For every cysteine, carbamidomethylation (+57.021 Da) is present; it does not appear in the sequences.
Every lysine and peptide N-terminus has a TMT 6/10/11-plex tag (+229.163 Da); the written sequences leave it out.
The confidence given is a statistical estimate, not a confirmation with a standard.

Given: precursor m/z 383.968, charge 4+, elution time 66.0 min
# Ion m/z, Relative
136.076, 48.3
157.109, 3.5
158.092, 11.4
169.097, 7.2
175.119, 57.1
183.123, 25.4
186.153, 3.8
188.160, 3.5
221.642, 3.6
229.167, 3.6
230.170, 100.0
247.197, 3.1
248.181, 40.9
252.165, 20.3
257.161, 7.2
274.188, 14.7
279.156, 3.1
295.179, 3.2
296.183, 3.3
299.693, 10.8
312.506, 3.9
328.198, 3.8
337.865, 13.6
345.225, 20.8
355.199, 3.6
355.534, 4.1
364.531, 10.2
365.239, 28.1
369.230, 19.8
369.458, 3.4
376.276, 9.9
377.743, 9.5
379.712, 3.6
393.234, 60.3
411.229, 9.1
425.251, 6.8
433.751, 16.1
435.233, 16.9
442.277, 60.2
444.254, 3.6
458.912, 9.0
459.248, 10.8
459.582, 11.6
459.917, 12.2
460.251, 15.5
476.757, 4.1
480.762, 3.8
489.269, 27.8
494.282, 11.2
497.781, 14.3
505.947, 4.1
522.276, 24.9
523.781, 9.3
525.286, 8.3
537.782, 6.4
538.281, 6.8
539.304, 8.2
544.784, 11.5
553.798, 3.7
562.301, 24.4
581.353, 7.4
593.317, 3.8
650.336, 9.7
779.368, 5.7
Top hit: YEQERRPAVR
Confidence: very high, 99%
Modifications: only the fixed ones; Molecular formula: C63[13C]4H110N21[15N]O19; Calculated mass: 1531.8422 Da; Intensity explained: 70%; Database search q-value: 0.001; Neutral mass: 1531.843 Da; Order not shown by the fragments: none
Peak annotations:
* 136.08 = Y immonium
* 157.11 = y1-H2O
* 158.09 = y1-NH3
* 169.10 = int(PA)
* 175.12 = y1
* 221.64 = y4^2
* 230.17 = tag ion
* 252.17 = y6^3
* 257.16 = y2-NH3
* 274.19 = y2
* 295.18 = y7^3
* 299.69 = y5^2
* 328.20 = y3-NH3
* 337.87 = y8^3
* 345.23 = y3
* 364.53 = b6^3
* 365.24 = a1
* 369.23 = y6-NH3^2
* 377.74 = y6^2
* 379.71 = p-NH3^4
* 393.23 = b1
* 425.25 = y4-NH3
* 433.75 = y7-NH3^2
* 442.28 = y4
* 494.28 = a2
* 497.78 = y8-NH3^2
* 522.28 = b2
* 537.78 = b6-NH3^2
* 538.28 = b6-NH3^2+i
* 539.30 = int(ERRP)
* 562.30 = y9-NH3^2
* 581.35 = y5-NH3
* 650.34 = b3

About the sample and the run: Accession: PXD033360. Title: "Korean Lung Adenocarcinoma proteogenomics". The origin of the sample is Homo sapiens. Experimental condition: material: lung tissue; clinical group: never-smoker lung adenocarcinoma without EGFR or ALK alteration; extract: tryptic peptides, high-pH reversed-phase fraction, global proteome; fraction: 19. Protein cleavage by trypsin. The peptide ions were fragmented by HCD; the mass spectrometer was Q Exactive.